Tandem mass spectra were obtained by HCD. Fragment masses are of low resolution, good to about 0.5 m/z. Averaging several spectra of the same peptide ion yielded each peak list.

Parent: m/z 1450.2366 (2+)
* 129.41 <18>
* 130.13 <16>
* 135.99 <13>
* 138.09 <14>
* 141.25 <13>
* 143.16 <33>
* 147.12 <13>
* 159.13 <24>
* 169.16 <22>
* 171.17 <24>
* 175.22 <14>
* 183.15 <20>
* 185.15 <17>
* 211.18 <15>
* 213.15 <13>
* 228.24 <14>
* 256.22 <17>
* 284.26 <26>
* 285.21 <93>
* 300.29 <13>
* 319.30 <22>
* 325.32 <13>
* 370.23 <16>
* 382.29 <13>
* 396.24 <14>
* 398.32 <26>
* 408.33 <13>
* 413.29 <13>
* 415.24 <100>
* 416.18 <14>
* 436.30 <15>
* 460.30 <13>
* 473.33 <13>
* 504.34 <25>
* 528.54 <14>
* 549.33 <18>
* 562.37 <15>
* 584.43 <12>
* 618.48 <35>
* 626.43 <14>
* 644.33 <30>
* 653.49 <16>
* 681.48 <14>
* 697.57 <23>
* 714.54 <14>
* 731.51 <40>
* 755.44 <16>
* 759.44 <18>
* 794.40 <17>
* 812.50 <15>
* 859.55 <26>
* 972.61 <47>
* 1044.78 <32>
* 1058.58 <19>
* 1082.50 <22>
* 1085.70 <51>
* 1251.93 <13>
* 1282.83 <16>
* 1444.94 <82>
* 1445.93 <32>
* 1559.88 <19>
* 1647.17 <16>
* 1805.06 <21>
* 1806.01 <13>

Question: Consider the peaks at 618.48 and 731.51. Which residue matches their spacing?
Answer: A difference of 113.03 is observed; it matches leucine or isoleucine (L/I), residue mass 113.08.

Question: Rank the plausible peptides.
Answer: GINLPAMDPWGTSDPYVILQLNGQTAK - 99%

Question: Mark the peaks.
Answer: 130.13: y1-NH3; 143.16: a2; 147.12: y1; 159.13: W immonium; 171.17: b2; 285.21: b3; 319.30: y3; 370.23: a4; 398.32: b4; 504.34: y5; 549.33: b6-NH3; 618.48: y6; 697.57: b7; 731.51: y7; 794.40: b8-H2O; 812.50: b8; 859.55: y8; 972.61: y9; 1044.78: y19²⁺; 1085.70: y10; 1251.93: y23²⁺; 1444.94: y13; 1445.93: y13+i; 1559.88: y14; 1805.06: y17; 1806.01: y17+i

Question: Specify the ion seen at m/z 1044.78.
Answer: That peak, m/z 1044.78, is y19²⁺: the last 19 residues (PWGTSDPYVILQLNGQTAK), charge 2+.